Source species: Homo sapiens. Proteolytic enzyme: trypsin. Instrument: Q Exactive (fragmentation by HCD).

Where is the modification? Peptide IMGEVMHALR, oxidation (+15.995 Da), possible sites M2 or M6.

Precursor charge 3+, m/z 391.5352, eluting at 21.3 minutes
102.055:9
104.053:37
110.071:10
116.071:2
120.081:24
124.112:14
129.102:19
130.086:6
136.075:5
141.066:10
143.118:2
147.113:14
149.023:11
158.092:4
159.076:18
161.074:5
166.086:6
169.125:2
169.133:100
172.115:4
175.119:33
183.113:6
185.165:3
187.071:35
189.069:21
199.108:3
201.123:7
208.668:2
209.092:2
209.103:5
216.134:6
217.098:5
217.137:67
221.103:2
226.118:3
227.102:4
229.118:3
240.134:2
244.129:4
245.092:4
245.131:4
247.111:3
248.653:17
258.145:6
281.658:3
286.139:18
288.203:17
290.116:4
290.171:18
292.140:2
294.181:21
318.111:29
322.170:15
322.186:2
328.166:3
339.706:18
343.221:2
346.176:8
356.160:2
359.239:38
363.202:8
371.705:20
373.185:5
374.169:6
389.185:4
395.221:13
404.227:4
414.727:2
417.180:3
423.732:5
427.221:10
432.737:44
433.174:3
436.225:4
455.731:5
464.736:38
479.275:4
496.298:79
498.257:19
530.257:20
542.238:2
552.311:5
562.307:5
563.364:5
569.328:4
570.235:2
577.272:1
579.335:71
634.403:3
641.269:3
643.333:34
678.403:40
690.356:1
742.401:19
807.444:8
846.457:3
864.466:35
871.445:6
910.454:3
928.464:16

M6 is the site: IMGEVM[Oxidation]HALR. Fits M6, not M2: y6++ at 371.705, y8++ at 464.736 and y5+ at 643.333.

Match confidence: almost certain, 99%
What each peak is:
Imm-E: 102.055
Imm-M: 104.053
Imm-H: 110.071
y1-NH3+: 158.092
y1+: 175.119
a2+: 217.137
b2+: 245.131
y4++: 248.653
int(GEV): 286.139
y2+: 288.203
y5-CH4SO++: 290.171
int(MGE): 318.111
y5++: 322.170
int(HAL): 322.186
y6-CH4SO++: 339.706
y3+: 359.239
y6++: 371.705
y7-CH4SO++: 404.227
int(MGEV): 417.180
y7-H2O++: 427.221
y8-CH4SO++: 432.737
int(GEVM[Oxidation]): 433.174
y7++: 436.225
y8-H2O++: 455.731
y8++: 464.736
y4-NH3+: 479.275
y4+: 496.298
y5-CH4SO+: 579.335
y5+: 643.333
y6-CH4SO+: 678.403
y6+: 742.401
y7-CH4SO+: 807.444
y8-CH4SO+: 864.466
y7+: 871.445
y8-H2O+: 910.454
y8+: 928.464